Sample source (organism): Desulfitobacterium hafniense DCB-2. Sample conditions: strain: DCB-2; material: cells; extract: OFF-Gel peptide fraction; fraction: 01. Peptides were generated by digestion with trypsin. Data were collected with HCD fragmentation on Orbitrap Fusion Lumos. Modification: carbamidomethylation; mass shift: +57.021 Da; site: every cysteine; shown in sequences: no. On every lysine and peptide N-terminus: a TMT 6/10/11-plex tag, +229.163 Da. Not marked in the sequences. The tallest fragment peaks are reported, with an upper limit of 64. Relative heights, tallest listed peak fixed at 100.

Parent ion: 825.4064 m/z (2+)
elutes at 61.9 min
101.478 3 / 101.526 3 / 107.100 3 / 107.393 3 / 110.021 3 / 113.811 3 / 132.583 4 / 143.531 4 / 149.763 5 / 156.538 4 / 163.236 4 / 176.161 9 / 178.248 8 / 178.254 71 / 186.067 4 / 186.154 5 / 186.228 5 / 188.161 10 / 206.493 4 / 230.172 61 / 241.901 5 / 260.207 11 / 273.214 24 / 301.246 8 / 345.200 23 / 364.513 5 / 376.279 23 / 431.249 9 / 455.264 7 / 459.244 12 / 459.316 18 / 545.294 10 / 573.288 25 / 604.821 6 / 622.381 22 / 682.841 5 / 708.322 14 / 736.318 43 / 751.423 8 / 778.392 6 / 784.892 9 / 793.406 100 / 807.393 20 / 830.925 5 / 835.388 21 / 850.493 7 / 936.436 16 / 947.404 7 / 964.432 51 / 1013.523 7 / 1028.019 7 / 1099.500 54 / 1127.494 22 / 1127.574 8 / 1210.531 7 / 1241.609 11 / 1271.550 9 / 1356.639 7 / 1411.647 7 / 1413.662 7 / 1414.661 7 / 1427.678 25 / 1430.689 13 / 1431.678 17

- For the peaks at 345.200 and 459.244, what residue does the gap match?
  Gap of 114.044 observed, consistent with residue mass 114.043 for asparagine (N).

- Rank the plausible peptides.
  {"DNNM[Dioxidation]VEYM[Oxidation]K": 0.90}

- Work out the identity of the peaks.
  376.279 [y1], 345.200 [b1], 459.244 [b2], 573.288 [b3], 736.318 [b4], 835.388 [b5], 964.432 [b6], 1127.494 [b7], 459.316 [y2-CH4SO], 622.381 [y3-CH4SO], 751.423 [y4-CH4SO], 850.493 [y5-CH4SO], 1013.523 [y6-CH4SO], 1127.574 [y7-CH4SO], 1241.609 [y8-CH4SO], 947.404 [b6-NH3], 1210.531 [b8-CH4SO], 431.249 [a2], 545.294 [a3], 708.322 [a4], 807.393 [a5], 936.436 [a6], 1099.500 [a7], 793.406 [prec-CH4SO^2], 230.172 [whole tag]